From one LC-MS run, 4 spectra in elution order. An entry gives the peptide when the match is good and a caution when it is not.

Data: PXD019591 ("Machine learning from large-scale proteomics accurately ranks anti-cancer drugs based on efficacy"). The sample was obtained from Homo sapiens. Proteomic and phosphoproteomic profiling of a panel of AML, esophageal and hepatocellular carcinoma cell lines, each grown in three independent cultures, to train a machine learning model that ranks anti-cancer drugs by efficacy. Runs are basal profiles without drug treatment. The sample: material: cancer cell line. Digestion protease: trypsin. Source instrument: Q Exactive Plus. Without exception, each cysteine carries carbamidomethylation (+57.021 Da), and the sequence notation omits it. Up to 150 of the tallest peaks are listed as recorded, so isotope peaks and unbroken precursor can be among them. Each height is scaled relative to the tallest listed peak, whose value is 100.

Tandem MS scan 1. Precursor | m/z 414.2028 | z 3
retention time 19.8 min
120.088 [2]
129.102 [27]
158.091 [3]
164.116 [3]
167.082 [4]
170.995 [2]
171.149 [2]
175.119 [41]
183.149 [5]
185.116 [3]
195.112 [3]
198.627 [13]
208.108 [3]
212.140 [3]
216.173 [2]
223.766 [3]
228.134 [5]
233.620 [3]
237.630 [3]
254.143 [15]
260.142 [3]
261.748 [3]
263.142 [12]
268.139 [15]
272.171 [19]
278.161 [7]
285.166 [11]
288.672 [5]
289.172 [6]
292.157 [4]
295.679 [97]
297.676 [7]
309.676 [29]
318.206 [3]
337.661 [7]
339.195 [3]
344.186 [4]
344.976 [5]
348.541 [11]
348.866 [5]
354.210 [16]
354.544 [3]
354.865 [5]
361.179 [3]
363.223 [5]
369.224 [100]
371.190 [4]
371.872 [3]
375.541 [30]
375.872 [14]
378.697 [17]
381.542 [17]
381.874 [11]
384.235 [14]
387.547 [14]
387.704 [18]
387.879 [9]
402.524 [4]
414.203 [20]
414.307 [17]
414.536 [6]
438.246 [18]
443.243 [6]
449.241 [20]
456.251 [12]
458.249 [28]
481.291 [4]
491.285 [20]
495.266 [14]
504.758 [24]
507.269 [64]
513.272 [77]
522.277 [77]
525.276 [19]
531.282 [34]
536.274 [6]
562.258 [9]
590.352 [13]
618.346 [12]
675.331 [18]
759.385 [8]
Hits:
1) VQRPHS(+79.97)SPPR (0.65)
2) VQRPHSS(+79.97)PPR (0.30)
The fragments leave the site open.
Peak annotations (best match): 175.119 y1, 272.171 y2, 369.224 y3, 185.116 y3²⁺, 456.251 y4, 228.134 b2, 384.235 b3, 481.291 b4, 618.346 b5, 309.676 b5²⁺, 158.091 y1-NH3, 438.246 y4-H2O, 525.276 y5-H3PO4, 263.142 y5-H3PO4²⁺, 759.385 y7-H3PO4, 458.249 y8-H3PO4²⁺, 522.277 y9-H3PO4²⁺, 562.258 y9-H2O²⁺, 344.186 b6-H3PO4²⁺, 387.704 b7-H3PO4²⁺, 590.352 a5, 381.542 precursor-H3PO4³⁺, 414.203 precursor³⁺, 381.874 precursor-H3PO4³⁺+i, 414.536 precursor³⁺+i

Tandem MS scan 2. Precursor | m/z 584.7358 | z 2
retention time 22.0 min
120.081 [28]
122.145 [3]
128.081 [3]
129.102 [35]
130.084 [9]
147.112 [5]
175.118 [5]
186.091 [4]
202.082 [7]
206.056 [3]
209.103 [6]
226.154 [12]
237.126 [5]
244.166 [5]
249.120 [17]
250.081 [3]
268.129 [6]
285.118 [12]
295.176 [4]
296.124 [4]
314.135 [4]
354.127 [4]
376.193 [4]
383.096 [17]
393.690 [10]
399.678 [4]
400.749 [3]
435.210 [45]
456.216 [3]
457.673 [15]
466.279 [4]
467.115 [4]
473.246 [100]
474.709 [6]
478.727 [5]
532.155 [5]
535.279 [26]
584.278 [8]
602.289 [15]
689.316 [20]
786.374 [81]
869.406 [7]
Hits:
1) NST(+79.97)PSEPGSGR (0.99)
Modifications: phosphorylation on T3; Chemical formula: C42H70N15O22P; Calculated mass: 1167.4557 Da; Share of listed intensity explained: 61%; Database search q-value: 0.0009; Order not fixed by the main ion series: N1-S2, G8-G10
Peak annotations: 175.118 y1, 376.193 y4, 473.246 y5, 237.126 y5²⁺, 602.289 y6, 689.316 y7, 786.374 y8, 393.690 y8²⁺, 202.082 b2, 383.096 b3, 456.216 y5-NH3, 869.406 y9-H3PO4, 435.210 y9-H3PO4²⁺, 478.727 y10-H3PO4²⁺, 285.118 b3-H3PO4, 296.124 int. PSE-H2O, 314.135 int. PSE

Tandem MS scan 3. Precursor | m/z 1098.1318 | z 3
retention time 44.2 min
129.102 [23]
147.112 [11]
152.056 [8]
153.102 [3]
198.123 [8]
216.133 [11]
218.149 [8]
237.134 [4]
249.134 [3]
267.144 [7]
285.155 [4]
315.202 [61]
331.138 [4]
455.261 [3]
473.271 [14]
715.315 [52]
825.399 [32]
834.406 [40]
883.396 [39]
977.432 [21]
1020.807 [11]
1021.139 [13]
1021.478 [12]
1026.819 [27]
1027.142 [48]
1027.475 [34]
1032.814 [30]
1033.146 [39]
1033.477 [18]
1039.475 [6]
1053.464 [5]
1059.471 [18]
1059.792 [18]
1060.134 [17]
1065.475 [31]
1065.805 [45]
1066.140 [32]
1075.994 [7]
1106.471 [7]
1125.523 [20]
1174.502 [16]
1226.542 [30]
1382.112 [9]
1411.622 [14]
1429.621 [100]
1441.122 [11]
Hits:
1) KSS(+79.97)FNVSDVARPEAAGS(+79.97)PPEEGGCTEGTPAK (0.60)
2) KS(+79.97)SFNVSDVARPEAAGS(+79.97)PPEEGGCTEGTPAK (0.20)
3) KSSFNVS(+79.97)DVARPEAAGS(+79.97)PPEEGGCTEGTPAK (0.10)
The fragments leave the site open.
Peak annotations (best match): 147.112 y1, 218.149 y2, 315.202 y3, 473.271 y5, 977.432 y10, 1106.471 y11, 1429.621 y14, 715.315 y14²⁺, 1174.502 y23²⁺, 216.133 b2, 129.102 y1-H2O, 455.261 y5-H2O, 1411.622 y14-H2O, 1075.994 y22-H3PO4²⁺, 1125.523 y23-H3PO4²⁺, 1226.542 y25-H3PO4²⁺, 198.123 b2-H2O, 285.155 b3-H3PO4, 883.396 b17-H3PO4²⁺, 1065.475 precursor-H3PO4³⁺, 1065.805 precursor-H3PO4³⁺+i, 1066.140 precursor-H3PO4³⁺+2i

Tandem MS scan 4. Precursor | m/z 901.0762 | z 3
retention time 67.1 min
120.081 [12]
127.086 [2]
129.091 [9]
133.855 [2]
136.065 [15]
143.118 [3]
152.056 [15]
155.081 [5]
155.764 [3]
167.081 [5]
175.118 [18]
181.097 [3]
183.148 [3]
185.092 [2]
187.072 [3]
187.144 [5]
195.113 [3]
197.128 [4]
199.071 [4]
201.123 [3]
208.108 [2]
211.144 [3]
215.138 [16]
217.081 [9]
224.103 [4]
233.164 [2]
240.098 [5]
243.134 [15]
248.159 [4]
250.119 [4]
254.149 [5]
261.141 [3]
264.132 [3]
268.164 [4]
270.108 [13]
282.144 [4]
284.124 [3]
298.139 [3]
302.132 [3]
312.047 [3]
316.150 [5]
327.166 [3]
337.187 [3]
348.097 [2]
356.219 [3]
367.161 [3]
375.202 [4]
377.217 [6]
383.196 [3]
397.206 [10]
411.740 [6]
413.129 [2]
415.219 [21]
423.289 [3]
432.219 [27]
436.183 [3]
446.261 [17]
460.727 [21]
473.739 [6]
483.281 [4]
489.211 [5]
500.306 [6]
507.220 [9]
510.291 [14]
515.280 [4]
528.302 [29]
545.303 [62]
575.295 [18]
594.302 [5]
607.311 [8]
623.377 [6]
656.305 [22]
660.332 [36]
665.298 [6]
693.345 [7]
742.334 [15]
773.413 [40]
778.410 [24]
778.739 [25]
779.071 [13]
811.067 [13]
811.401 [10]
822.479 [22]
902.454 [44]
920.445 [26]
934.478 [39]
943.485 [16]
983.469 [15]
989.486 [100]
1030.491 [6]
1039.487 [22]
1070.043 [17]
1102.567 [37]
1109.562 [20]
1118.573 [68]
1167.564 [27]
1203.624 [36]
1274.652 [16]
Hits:
1) DGPPSALGS(+79.97)RES(+79.97)LATLSELDLGAER (0.60)
2) DGPPS(+79.97)ALGSRES(+79.97)LATLSELDLGAER (0.30)
3) DGPPS(+79.97)ALGS(+79.97)RESLATLSELDLGAER (0.10)
The fragments leave the site open.
Peak annotations (best match): 175.118 y1, 375.202 y3, 432.219 y4, 545.303 y5, 660.332 y6, 773.413 y7, 989.486 y9, 1102.567 y10, 1203.624 y11, 1274.652 y12, 920.445 y16²⁺, 270.108 b3, 367.161 b4, 983.469 y18-H3PO4²⁺, 1167.564 y22-H3PO4²⁺, 436.183 b5-H2O, 507.220 b6-H2O, 460.727 b10-H3PO4²⁺, 665.298 b13-H3PO4²⁺, 127.086 int. GP-CO, 155.081 int. GP, 167.081 int. PS-H2O, 185.092 int. PS, 187.144 int. TL-CO, 195.113 int. PP, 197.128 int. TL-H2O, 199.071 int. SE-H2O, 201.123 int. LS, 215.138 int. TL, 217.081 int. SE, 243.134 int. EL, 264.132 int. PPS-H2O, 282.144 int. PPS